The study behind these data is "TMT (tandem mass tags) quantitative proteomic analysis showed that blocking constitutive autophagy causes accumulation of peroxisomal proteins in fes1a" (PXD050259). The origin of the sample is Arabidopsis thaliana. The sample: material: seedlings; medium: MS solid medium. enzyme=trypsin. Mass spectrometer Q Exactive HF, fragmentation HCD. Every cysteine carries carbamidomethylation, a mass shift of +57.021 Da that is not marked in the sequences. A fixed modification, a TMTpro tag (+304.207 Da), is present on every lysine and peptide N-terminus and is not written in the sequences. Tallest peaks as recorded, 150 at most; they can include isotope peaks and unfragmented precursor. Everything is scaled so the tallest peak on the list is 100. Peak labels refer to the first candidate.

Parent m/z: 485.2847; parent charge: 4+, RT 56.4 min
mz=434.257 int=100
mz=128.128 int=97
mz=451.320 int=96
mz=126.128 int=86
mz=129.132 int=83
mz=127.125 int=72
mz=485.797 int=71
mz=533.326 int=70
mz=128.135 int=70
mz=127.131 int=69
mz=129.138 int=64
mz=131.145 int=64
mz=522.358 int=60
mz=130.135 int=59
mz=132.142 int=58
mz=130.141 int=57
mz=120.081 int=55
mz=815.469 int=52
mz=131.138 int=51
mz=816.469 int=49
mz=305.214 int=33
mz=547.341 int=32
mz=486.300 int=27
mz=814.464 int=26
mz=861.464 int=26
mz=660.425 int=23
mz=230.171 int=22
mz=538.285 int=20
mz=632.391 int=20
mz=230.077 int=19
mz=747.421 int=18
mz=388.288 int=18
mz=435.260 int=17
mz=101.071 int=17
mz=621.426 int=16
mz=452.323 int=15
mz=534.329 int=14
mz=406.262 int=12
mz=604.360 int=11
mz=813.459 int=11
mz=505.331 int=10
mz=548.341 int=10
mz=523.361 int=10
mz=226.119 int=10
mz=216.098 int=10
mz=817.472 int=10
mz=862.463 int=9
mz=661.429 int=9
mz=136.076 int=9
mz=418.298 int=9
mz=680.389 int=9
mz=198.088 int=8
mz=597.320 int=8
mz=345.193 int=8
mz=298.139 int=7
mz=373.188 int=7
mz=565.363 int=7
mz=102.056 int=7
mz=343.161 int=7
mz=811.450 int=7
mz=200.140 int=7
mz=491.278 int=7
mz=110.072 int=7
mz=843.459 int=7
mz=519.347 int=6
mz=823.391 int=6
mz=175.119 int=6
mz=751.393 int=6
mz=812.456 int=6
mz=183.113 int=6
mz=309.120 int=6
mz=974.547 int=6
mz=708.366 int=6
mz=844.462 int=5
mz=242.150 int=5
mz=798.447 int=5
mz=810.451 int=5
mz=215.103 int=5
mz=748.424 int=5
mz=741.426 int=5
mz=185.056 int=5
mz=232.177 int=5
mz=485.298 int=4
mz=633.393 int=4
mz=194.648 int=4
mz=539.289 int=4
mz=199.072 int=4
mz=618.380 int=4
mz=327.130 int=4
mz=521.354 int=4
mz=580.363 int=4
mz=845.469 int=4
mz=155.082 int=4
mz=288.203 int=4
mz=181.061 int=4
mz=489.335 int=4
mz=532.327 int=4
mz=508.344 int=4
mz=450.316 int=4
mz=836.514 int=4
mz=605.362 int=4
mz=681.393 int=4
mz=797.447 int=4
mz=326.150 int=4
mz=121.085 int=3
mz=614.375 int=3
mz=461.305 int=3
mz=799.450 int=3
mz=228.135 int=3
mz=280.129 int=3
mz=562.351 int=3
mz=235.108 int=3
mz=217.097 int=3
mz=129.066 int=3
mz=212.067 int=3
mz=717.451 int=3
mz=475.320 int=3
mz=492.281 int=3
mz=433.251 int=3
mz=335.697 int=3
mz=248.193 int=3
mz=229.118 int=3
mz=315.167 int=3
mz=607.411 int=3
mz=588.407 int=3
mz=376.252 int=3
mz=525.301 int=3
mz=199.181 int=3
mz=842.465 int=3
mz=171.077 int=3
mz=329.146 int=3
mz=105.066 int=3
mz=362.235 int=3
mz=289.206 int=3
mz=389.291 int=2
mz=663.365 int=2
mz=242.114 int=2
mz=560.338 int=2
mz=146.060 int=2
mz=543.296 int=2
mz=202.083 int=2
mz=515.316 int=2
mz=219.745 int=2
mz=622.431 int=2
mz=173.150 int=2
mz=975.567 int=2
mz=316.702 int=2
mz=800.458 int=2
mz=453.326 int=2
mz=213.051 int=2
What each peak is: 101.071 is Imm-Q, 102.056 is Imm-E, 126.128 is reporter, 127.125 is reporter, 127.131 is reporter, 128.128 is reporter, 128.135 is reporter, 129.132 is reporter, 129.138 is reporter, 130.135 is reporter, 130.141 is reporter, 131.138 is reporter, 131.145 is reporter, 132.142 is reporter, 305.214 is tag ion, 315.167 is internal SQV, 329.146 is internal VDN, 343.161 is internal DNI, 406.262 is a1, 434.257 is b1, 435.260 is b1 M+1, 451.320 is y1, 452.323 is y1 M+1, 453.326 is y1 M+2, 505.331 is a2, 515.316 is b2-18, 522.358 is y2, 523.361 is y2 M+1, 533.326 is b2, 534.329 is b2 M+1, 621.426 is y3, 622.431 is y3 M+1, 632.391 is b3, 633.393 is b3 M+1, 747.421 is b4, 748.424 is b4 M+1, 836.514 is y5, 843.459 is b5-18, 844.462 is b5-18 M+1, 845.469 is b5-18 M+2, 861.464 is b5, 862.463 is b5 M+1, 974.547 is b6
Match: EVVDNIQSQVAK
Confidence in the match: 0.99
PTMs: only the fixed ones | Chemical formula: C72[13C]14H146N18[15N]4O27 | Calculated monoisotopic mass: 1937.1079 Da | Share of listed intensity explained: 63% | Bonds covered: 10 of 11 | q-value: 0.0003 | Stretches of unproven order: S8-Q9